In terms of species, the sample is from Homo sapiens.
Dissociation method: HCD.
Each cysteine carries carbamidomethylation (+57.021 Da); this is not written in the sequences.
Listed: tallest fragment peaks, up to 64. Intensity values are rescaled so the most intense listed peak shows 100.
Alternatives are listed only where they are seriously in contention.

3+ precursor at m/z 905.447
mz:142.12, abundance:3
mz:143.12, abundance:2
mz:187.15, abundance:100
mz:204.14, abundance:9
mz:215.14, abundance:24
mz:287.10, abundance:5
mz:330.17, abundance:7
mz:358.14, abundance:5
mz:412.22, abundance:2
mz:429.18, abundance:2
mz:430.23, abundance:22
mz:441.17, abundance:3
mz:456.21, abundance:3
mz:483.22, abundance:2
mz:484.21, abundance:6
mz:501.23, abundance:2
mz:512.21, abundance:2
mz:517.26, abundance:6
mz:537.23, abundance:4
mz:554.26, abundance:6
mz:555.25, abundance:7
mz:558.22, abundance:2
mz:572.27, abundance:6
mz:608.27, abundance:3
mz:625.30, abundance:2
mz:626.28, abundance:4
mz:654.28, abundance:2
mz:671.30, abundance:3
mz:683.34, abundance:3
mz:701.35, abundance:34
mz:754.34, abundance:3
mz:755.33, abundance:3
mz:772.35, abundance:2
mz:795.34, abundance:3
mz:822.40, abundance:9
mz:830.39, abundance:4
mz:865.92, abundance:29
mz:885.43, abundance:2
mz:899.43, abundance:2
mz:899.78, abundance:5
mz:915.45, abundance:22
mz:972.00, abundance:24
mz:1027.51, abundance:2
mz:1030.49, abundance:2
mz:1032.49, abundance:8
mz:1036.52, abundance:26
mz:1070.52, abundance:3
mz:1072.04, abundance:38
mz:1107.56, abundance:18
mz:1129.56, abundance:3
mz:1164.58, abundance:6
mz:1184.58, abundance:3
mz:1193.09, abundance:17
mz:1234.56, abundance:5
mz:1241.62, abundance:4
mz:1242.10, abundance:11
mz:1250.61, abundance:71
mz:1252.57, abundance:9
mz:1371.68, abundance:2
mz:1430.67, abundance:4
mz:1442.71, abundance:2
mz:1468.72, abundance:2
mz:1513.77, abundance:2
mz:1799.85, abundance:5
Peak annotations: y(2) +GK at 204.14 | y(4) +PE at 430.23 | y(5) +S at 517.26 | y(7) +PS at 701.35 | y(8) +E at 830.39 | y(10) +TT at 1032.49 | y(12) +SD at 1234.56 | y(14) +PV at 1430.67 | y(16)(2+) +GR at 822.40 | y(17)(2+) +S at 865.92 | y(18)(2+) +V at 915.45 | y(19)(2+) +L at 972.00 | y(20)(2+) +E at 1036.52 | y(21)(2+) +A at 1072.04 | y(22)(2+) +A at 1107.56 | y(23)(2+) +N at 1164.58 | y(24)(2+) +G at 1193.09 | y(25)(2+) +D at 1250.61 | b(2) +TI at 215.14 | b(3) +D at 330.17 | b(5) +GN at 501.23 | b(6) +A at 572.27 | b(8) +AE at 772.35 | b(9) +L at 885.43 | y(4)-18 at 412.22 | y(7)-18 at 683.34 | y(20)-18(2+) at 1027.51 | y(24)-17(2+) at 1184.58 | y(25)-17(2+) at 1242.10 | b(5)-18 at 483.22 | b(5)-17 at 484.21 | b(6)-18 at 554.26 | b(6)-17 at 555.25 | b(7)-18 at 625.30 | b(7)-17 at 626.28 | b(8)-18 at 754.34 | b(8)-17 at 755.33 | a(2) at 187.15 | prec-17(3+) at 899.78 | int. DGN at 287.10 | int. DGNA at 358.14
Best hit: TIDGNAAELVSGRPVSDTTEPSSPEGK
Match confidence: 99%
Runners-up: none
Modifications: none
Elemental formula: C112H184N32O46
Theoretical neutral mass: 2713.3042 Da
Matched intensity: 89%
Bonds covered: 18 of 26
Measured neutral mass: 2713.319 Da